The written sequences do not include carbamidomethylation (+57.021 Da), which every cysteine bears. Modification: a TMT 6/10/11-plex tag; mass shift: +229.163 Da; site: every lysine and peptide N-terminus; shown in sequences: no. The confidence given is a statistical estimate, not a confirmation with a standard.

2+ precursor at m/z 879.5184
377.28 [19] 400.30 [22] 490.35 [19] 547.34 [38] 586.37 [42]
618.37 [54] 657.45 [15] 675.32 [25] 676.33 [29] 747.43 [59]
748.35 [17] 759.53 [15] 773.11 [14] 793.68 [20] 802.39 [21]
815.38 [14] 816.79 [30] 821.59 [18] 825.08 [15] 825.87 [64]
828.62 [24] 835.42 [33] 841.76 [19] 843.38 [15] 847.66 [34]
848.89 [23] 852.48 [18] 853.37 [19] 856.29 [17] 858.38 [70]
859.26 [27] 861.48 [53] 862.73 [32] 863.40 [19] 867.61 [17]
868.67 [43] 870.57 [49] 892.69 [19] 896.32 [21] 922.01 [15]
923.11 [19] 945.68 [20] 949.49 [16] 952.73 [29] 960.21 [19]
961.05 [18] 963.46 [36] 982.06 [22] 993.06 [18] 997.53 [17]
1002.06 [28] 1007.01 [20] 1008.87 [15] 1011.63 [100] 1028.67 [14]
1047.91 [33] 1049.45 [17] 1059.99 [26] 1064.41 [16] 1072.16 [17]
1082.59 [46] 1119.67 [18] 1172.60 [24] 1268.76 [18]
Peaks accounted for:
- b(1), 377.28
- b(2), 490.35
- y(3), 586.37
- y(4), 657.45
- b(3), 676.33
- b(4), 747.43
- b(4)+i, 748.35
- parent-18^2, 870.57
- y(7), 1011.63
- y(8), 1082.59
- b(8), 1172.60
- y(9), 1268.76
Interpretation: FLWAPEQAPLK, 99%
Mods: only the fixed ones | Molecular formula: C80[13C]8H134N16[15N]2O19 | Termini: one end was not made by the enzyme | Order not shown by the fragments: P5-Q7, P9-K11

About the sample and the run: Sample from Rattus norvegicus. The sample: strain: Han Wistar (RjHan:WI); time: 12 weeks on diet; diet: CDAA and CSAA animals mixed in one TMT plex. The proteins underwent trypsin digestion. Spectra were recorded on Orbitrap Fusion Lumos using CID fragmentation. Low-resolution MS/MS; allow 0.5 m/z on fragment masses.